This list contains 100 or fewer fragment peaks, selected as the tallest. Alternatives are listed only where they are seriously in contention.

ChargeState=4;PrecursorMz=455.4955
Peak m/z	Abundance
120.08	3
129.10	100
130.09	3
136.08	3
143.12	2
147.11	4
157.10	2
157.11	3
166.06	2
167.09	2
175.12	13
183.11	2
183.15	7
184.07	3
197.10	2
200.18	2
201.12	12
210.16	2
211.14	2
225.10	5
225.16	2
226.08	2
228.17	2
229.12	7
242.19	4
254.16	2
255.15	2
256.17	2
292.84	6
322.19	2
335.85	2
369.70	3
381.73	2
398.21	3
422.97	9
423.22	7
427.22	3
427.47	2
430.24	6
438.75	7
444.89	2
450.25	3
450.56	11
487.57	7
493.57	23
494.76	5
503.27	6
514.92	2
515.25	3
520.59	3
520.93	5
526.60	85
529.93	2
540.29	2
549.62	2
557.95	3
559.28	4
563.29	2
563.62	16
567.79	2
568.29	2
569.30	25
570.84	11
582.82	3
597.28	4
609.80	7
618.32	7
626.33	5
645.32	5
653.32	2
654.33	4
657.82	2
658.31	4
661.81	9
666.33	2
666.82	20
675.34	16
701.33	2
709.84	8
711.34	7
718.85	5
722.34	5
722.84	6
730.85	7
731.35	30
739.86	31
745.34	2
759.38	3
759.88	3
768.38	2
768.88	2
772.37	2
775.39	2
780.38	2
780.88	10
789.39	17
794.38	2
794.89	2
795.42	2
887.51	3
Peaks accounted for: 120.08 imm. F, 157.11 y1-H2O, 175.12 y1, 200.18 internal KV-CO, 201.12 internal VE-CO, 225.16 b2-NH3, 228.17 internal KV, 229.12 internal VE, 242.19 b2, 292.84 y6 3+, 322.19 y2, 335.85 y7 3+, 381.73 y5 2+, 427.22 y13 4+, 427.47 y13 4+ iso1, 430.24 y6-NH3 2+, 438.75 y6 2+, 450.25 y3, 450.56 y10 3+, 493.57 y11 3+, 494.76 y7-NH3 2+, 503.27 y7 2+, 526.60 y12 3+, 559.28 y8-NH3 2+, 567.79 y8 2+, 568.29 y8 2+ iso1, 569.30 y13 3+, 609.80 y9-NH3 2+, 618.32 y9 2+, 666.33 y10-H2O 2+, 666.82 y10-NH3 2+, 675.34 y10 2+, 730.85 y11-H2O 2+, 731.35 y11-NH3 2+, 739.86 y11 2+, 780.38 y12-H2O 2+, 780.88 y12-NH3 2+, 789.39 y12 2+
First choice: IKVENTEENRRQFR
Match probability: 0.99
Modified residues: none
Chemical formula: C76H127N27O25
Theoretical neutral mass: 1817.9496 Da
Mass error: +1.8 ppm
Species: Homo sapiens

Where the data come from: Sample origin: Homo sapiens. Cleaved with trypsin. MS2 fragmentation method: HCD.